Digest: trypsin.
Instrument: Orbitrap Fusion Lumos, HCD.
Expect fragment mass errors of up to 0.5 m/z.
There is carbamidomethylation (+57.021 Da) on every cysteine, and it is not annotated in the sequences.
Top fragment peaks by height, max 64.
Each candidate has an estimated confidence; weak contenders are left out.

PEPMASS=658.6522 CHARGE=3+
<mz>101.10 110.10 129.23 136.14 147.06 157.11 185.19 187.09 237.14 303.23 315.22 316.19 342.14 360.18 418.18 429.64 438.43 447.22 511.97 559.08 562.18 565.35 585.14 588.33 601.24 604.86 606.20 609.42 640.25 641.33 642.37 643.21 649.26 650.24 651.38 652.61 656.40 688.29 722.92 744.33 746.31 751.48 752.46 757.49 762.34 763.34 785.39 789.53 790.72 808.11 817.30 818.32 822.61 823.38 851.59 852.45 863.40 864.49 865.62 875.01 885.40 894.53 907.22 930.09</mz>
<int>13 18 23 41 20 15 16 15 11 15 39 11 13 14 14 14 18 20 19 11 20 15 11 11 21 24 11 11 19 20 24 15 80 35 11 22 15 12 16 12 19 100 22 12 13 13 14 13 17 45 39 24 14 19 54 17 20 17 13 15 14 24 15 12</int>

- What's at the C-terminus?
  K, that is, lysine.

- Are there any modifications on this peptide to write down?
  No reportable modification.

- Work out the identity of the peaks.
  - y1, 147.06
- y3, 315.22
- y8, 885.40
- y9++, 511.97
- y12++, 722.92
- y13++, 751.48
- y14++, 808.11
- y15++, 851.59
- b4, 360.18
- b4-H2O, 342.14
- Imm-H, 110.10
- Imm-Y, 136.14

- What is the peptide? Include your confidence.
  GSQSIGCYVHDVIQDPAK, probability 0.99